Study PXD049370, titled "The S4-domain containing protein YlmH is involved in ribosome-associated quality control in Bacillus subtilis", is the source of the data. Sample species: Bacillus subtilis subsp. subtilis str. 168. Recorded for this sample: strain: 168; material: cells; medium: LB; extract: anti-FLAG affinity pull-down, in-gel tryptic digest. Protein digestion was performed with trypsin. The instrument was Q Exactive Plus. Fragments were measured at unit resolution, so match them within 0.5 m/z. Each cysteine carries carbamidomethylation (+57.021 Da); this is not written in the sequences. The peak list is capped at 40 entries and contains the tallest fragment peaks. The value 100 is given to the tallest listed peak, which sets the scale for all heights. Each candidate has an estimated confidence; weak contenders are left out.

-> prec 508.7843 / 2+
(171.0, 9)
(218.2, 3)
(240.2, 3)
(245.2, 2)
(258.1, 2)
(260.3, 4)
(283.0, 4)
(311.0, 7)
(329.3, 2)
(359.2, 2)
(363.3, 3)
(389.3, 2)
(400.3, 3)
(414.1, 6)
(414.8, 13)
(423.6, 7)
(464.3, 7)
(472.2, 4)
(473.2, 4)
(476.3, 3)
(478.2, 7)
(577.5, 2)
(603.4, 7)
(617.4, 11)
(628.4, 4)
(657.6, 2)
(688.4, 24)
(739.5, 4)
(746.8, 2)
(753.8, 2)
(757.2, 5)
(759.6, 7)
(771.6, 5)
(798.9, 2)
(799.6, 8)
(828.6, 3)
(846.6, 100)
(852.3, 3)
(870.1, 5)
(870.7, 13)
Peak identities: 171.0 = b2+; 240.2 = b3-H2O+; 258.1 = b3+; 260.3 = y2+; 389.3 = y3+; 400.3 = b5+; 414.8 = y8-H2O++; 617.4 = y5+; 628.4 = b7+; 688.4 = y6+; 739.5 = b8-H2O+; 759.6 = y7+; 828.6 = y8-H2O+; 846.6 = y8+; 870.7 = b9+
Putative peptide: AVSAADLQ(+0.98)LK, uncertain; or AVSAADIQ(+0.98)LK, uncertain
These differ only by I and L, which have the same mass.
Precursor neutral mass: 1015.554 Da